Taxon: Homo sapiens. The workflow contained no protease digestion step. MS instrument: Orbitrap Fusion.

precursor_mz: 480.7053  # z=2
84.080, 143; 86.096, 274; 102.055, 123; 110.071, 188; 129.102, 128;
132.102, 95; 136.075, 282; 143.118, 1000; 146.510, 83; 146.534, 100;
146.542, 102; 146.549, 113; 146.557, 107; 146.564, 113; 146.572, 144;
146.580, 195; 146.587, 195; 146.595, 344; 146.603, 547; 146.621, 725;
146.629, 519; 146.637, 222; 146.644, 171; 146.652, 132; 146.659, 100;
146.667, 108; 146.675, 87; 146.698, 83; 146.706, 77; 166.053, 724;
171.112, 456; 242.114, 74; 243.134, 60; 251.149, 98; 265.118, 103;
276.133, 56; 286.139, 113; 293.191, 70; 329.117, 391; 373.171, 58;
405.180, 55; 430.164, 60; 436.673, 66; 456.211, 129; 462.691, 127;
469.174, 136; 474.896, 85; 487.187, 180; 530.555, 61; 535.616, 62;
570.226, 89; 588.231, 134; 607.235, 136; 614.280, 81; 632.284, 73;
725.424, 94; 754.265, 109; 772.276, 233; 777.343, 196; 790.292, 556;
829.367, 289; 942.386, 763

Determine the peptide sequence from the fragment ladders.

The precursor appears at m/z 480.7053 with charge 2+; its neutral mass is 959.396 Da.

y series, read from the C-terminus, beginning at water plus a proton (19.018):
y1 166.053: +147.035 = M(+15.99)
y2 329.117: +163.064 = Y
y3 430.164: +101.047 = T
y4 487.187: +57.023 = G
y5 588.231: +101.044 = T
y7 790.292: +202.061 = a gap that may be A + M, or C + V, or D + S (this step gives no order)
Delta (MH+ - last y): 170.11 = a gap that may be A + V, or G + L/I (this step gives no order)

b series, N-terminal residue first, counted from a proton (1.007):
b2 171.112: +170.105 = a gap that may be A + V, or G + L/I (this step gives no order)
b3 286.139: +115.027 = D
b4 373.171: +87.032 = S
b? 632.284: +259.113 = a gap that may be C + R, or M + Q (this step gives no order)
Subtracting water and the last b ion from MH+: 310.11 = a gap that may be M(+15.99) + Y (this step gives no order)

The steps fix <170.105>DSTGTYM(+15.99), where a mass stands for residues that they leave open.

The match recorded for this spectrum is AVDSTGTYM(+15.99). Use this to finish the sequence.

Gap 170.105 -> AV (170.106)
Peptide mass: 959.391 Da (calculated).

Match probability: 99%
Fragment matches:
a2 143.118
y1 166.053
y7 790.292
b2 171.112
y2 329.117
immonium Y 136.075
y7-H2O 772.276
b8-H2O 777.343
y4 487.187
y4-H2O 469.174
y5 588.231
b5-H2O 456.211
y1-CH4SO 102.055
b3 286.139
y2-CH4SO 265.118
y5-H2O 570.226
b7-H2O 614.280
b7 632.284
y3 430.164
b4 373.171